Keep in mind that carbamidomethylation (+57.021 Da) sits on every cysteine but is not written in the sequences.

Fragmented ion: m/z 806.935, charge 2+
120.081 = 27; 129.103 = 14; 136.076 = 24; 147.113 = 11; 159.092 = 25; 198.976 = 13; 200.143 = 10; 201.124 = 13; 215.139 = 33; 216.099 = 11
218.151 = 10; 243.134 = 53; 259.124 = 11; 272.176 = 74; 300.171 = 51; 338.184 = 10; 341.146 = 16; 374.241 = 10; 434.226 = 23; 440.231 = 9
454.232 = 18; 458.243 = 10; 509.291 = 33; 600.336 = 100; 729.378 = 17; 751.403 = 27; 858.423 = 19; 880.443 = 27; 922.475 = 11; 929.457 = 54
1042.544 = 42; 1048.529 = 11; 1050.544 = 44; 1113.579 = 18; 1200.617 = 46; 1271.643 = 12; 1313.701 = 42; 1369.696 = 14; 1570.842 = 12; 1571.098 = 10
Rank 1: WLLSALAEEPENIK (confidence 99%)
Modifications: none
Elemental formula: C74H117N17O23
Share of listed intensity explained: 56%
Bond coverage: 10 of 13
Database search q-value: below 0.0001
Protein match: Tetratricopeptide repeat protein (FUT82_13150, A0A0B7GWN4)
Neutral mass: 1611.855 Da
What each peak is:
| m/z | ion |
|---|---|
| 147.113 | y1 |
| 374.241 | y3 |
| 600.336 | y5 |
| 729.378 | y6 |
| 858.423 | y7 |
| 929.457 | y8 |
| 1042.544 | y9 |
| 1113.579 | y10 |
| 1200.617 | y11 |
| 1313.701 | y12 |
| 300.171 | b2 |
| 129.103 | y1-H2O |
| 272.176 | a2 |
| 201.124 | int. LS |
| 341.146 | int. PEN |
| 454.232 | int. PENI |
| 159.092 | immonium W |

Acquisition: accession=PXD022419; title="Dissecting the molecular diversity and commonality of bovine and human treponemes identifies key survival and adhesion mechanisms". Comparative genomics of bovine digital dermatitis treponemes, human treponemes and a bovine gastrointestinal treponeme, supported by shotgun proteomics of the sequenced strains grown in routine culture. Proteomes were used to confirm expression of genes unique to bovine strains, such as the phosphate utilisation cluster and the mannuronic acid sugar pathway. Digestion: trypsin. The experiment used Q Exactive as its mass spectrometer.